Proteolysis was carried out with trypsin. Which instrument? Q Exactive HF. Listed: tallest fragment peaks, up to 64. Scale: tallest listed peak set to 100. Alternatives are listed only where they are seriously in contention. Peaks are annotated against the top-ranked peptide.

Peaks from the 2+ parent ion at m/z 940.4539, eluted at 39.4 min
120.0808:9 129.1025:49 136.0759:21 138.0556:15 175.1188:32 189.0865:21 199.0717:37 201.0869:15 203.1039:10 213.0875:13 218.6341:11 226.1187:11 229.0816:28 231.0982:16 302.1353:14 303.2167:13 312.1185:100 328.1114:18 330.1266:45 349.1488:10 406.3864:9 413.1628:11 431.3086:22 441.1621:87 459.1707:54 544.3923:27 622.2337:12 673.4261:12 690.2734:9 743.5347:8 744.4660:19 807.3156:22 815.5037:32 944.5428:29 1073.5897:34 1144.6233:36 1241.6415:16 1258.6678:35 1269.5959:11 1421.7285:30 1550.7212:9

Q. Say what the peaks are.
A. {"b3-H2O+": 312.1185, "b4-H2O+": 441.1621, "b4+": 459.1707, "b3+": 330.1266, "y10+": 1144.6233, "y11+": 1258.6678, "y9+": 1073.5897, "y7+": 815.5037, "y1+": 175.1188, "y12+": 1421.7285, "y8+": 944.5428, "b2+": 229.0816, "y4+": 544.3923, "y3+": 431.3086, "b7+": 807.3156, "imm Y": 136.0759, "y6+": 744.4660, "int. TE": 231.0982, "y11-NH3+": 1241.6415, "a2+": 201.0869, "a3+": 302.1353, "int. TE-H2O": 213.0875, "y2+": 303.2167, "b5+": 622.2337, "y5+": 673.4261, "int. YNA": 349.1488}

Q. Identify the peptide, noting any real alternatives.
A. (ac)-ADTEYNAEEAAEIKKR
ID confidence: almost certain

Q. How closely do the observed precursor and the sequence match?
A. Calculated m/z: 940.4552; error: -1.4 ppm.

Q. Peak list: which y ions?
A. y1, y2, y3, y4, y5, y6, y7, y8, y9, y10, y11 and y12.

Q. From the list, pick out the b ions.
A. b2, b3, b4, b5 and b7.